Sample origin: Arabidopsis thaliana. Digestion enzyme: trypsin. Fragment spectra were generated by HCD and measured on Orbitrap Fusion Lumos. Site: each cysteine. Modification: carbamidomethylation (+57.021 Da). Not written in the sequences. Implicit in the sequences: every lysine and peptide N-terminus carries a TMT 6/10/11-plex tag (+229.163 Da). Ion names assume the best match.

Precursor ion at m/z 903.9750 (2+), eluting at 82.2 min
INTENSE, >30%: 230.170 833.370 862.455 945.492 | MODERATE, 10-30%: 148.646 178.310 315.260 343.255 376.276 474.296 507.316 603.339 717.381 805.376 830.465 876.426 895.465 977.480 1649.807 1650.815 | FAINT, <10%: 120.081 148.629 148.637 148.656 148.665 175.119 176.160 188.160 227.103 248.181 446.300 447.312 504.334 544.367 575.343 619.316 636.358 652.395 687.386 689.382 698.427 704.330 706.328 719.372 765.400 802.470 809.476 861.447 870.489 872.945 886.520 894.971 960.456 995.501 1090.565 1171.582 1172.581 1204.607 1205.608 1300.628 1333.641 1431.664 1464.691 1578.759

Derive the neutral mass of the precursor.
Neutral mass = 2 × (m/z − 1.00728) = 1805.935 Da.

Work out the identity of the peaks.
376.276 is y1, 507.316 is y2, 636.358 is y3, 765.400 is y4, 862.455 is y5, 977.480 is y6, 1090.565 is y7, 1204.607 is y8, 1333.641 is y9, 1464.691 is y10, 343.255 is b1, 474.296 is b2, 603.339 is b3, 717.381 is b4, 830.465 is b5, 945.492 is b6, 1171.582 is b8, 1300.628 is b9, 1431.664 is b10, 960.456 is y6-NH3, 315.260 is a1, 446.300 is a2, 575.343 is a3, 689.382 is a4, 802.470 is a5, 894.971 is prec-H2O²⁺, 895.465 is prec-NH3²⁺, 227.103 is internal PE, 230.170 is whole tag, 1172.581 is b8+i, 1205.608 is y8+i

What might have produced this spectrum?
LMENIDPEEMK
Est. probability: 0.99
Close rivals: none

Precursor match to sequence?
Computed m/z 903.9727, giving +2.5 ppm error.

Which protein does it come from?
ER membrane protein complex subunit 7 homolog (At4g32130, Q8VY97), residues 170 to 180; the same sequence is also encoded elsewhere (other genes: 2).